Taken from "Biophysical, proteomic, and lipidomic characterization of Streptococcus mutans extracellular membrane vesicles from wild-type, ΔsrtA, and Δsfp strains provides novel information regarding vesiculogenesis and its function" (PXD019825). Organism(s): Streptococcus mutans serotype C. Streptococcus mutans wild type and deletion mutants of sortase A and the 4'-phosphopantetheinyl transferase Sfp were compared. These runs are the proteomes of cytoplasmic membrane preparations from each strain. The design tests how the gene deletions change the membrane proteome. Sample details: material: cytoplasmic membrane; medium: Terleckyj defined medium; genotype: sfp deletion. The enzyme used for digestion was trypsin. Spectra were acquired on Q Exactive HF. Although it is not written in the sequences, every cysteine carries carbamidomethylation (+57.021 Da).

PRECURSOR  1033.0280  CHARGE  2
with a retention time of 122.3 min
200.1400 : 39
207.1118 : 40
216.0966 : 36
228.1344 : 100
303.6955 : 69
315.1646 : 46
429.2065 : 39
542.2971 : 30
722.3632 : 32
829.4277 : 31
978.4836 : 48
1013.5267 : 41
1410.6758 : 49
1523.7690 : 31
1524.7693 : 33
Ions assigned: 722.3632 y6, 978.4836 y9 +GAQ, 1410.6758 y13, 1523.7690 y14 +L, 228.1344 b2 +IN, 315.1646 b3 +S, 542.2971 b5 +QV, 200.1400 a2, 216.0966 internal SQ, 429.2065 internal NSQV, 1524.7693 y14 M+1
Best match: INSQVLADFVGAQFADLKE 0.90
Monoisotopic mass: 2064.0528 Da | Matched intensity: 73% | Backbone bonds with an ion: 6 of 18 | Source protein: Cys-tRNA(Pro)/Cys-tRNA(Cys) deacylase (IGS65_004535, A0AAX1K4T4) | Residues: 139-157 | Taxon: Streptococcus mutans | Order not shown by the fragments: I1-N2, Q4-V5, A7-V10, G11-Q13, F14-E19